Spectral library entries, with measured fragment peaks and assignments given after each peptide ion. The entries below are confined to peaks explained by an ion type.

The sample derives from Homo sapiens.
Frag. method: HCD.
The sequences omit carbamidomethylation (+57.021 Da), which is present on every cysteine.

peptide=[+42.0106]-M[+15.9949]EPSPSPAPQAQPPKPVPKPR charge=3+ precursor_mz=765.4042
101.071: 217 "imm. Q"
141.102: 210 "internal PA-CO"
157.097: 468 "internal PS-CO"
167.080: 238 "internal PS-H2O"
169.097: 145 "internal PA"
175.118: 466 "y1"
185.091: 525 "internal PS"
190.053: 956 "b1"
199.108: 61 "internal EP-CO"
209.092: 133 "internal EP-H2O"
226.118: 422 "internal PQ"
226.154: 150 "internal PK"
227.102: 102 "internal EP"
255.097: 200 "b2-CH4SO"
256.130: 66 "internal SPA"
272.170: 122 "y2"
297.155: 196 "internal APQ"
319.096: 60 "b2"
323.206: 168 "internal PPK"
353.181: 142 "internal PSPA"
425.213: 337 "internal PQAQ"
497.320: 225 "y4"
508.321: 369 "y9²⁺"
593.303: 125 "internal PAPQAQ"
693.438: 390 "y6"
720.425: 709 "y13²⁺"
755.942: 123 "y14²⁺"
804.472: 374 "y15²⁺"
896.514: 160 "y17²⁺"
918.583: 205 "y8"
1015.638: 999 "y9"
1143.698: 59 "y10"
1214.737: 66 "y11"
Confidence: 0.99

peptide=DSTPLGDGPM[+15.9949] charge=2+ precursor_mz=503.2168
166.054: 159 "y1"
175.072: 68 "a2"
183.150: 68 "internal PL-CO"
185.057: 82 "b2-H2O"
203.067: 73 "b2"
211.145: 27 "internal PL"
263.107: 306 "y2"
286.105: 809 "b3-H2O"
304.115: 69 "b3"
320.129: 490 "y3"
383.197: 183 "internal PLGD"
401.168: 55 "b4"
435.158: 62 "y4"
474.168: 225 "y5-H2O"
486.260: 27 "a5"
492.179: 352 "y5"
514.253: 33 "b5"
605.262: 69 "y6"
638.319: 143 "y7-CH4SO"
684.304: 181 "y7-H2O"
702.316: 999 "y7"
Confidence: 0.99